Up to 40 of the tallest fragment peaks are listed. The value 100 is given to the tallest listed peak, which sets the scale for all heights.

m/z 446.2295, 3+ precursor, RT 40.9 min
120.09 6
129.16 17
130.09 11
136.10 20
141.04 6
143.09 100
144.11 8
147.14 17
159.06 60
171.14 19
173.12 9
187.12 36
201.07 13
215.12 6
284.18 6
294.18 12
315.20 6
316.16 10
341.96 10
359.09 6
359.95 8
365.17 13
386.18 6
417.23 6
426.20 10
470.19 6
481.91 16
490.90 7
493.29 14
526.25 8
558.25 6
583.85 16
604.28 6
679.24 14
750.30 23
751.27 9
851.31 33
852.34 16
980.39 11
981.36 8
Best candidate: AVDAETAE(cam)KAFK 85%
PTMs: carbamidomethylation on E8 | Chemical formula: C58H93N15O21 | Backbone bonds with an ion: 10 of 11 | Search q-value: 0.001 | Protein: Immunoglobulin G-binding protein G (spg, P06654) | Protein's organism: Streptococcus sp.
Labelled peaks: [(143.09, "a2"), (851.31, "y7"), (750.30, "y6"), (171.14, "b2"), (129.16, "y1-H2O"), (147.14, "y1"), (583.85, "y10 2+"), (852.34, "y7 isotope"), (481.91, "y8-H2O 2+"), (679.24, "y5"), (493.29, "y4"), (365.17, "y3"), (294.18, "y2"), (980.39, "y8"), (426.20, "y7 2+"), (751.27, "y6 isotope"), (981.36, "y8 isotope"), (526.25, "y9 2+"), (490.90, "y8 2+"), (120.09, "immonium F")]

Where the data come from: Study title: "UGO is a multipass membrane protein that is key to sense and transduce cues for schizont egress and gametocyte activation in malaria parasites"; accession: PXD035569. Sample source (organism): Plasmodium berghei ANKA. Sample conditions: strain: ANKA; material: purified gametocytes; extract: co-immunoprecipitation, on-bead trypsin digest. Enzymatic digestion was performed using trypsin. These spectra were measured on Orbitrap Fusion Lumos. Fragment tolerance: 0.5 m/z.